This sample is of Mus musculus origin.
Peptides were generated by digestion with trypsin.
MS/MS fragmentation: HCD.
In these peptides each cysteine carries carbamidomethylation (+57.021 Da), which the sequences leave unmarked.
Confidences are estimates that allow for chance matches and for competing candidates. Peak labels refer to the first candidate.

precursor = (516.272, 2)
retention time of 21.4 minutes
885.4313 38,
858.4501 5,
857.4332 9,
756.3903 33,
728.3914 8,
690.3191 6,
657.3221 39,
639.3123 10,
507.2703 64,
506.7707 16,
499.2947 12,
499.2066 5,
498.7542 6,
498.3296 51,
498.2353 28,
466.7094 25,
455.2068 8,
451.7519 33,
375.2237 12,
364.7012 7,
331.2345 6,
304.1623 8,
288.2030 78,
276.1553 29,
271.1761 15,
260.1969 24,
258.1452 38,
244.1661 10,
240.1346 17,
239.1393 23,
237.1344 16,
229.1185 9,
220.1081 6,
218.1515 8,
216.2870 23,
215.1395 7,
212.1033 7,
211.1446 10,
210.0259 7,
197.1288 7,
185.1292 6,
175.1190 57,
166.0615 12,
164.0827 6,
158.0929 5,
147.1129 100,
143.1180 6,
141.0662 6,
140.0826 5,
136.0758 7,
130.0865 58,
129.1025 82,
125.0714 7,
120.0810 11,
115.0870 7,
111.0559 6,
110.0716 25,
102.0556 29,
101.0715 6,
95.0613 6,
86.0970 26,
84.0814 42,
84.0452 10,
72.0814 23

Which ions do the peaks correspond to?
147.1129	y1 +K
276.1553	y2 +E
375.2237	y3 +V
451.7519	y7²⁺
657.3221	b5
756.3903	b6 +V
885.4313	b7 +E
129.1025	y1-H2O
130.0865	y1-NH3
258.1452	y2-H2O
639.3123	b5-H2O
102.0556	a1
215.1395	a2
728.3914	a6
857.4332	a7
507.2703	precursor-H2O²⁺
229.1185	internal-EV
72.0814	imm. V
84.0452	imm. E-H2O
84.0814	imm. K-NH3
86.0970	imm. L/I

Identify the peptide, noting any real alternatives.
1) ELREEVEK [0.98]

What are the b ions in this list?
b5, b6 and b7.

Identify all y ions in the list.
y1, y2, y3 and y7.

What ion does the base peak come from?
Ion y1 is the peak at m/z 147.1129: the last residue (K), charge 1+.

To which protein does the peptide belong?
Kinesin-like protein KIF13A (Kif13a, Q9EQW7), residues 369 to 376.